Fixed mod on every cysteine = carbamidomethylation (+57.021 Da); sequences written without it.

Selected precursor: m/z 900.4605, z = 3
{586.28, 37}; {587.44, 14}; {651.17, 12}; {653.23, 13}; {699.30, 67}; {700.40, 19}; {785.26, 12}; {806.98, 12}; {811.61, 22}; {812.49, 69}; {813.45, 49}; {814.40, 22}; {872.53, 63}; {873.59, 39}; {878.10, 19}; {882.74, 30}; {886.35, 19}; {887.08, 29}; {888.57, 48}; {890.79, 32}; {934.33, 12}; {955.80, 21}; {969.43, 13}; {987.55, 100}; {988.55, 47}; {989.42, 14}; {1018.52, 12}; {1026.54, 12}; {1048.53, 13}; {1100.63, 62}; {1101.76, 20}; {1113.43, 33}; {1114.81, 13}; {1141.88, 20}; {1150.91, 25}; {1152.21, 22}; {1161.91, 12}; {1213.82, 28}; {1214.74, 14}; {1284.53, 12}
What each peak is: none
Possible identities: none found
Precursor neutral mass: 2698.360 Da

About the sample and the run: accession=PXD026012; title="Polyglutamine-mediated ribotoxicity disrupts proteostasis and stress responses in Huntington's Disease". Species in the dataset: Homo sapiens and Mus musculus. The proteins had been digested by trypsin. Expect fragment mass errors of up to 0.5 m/z.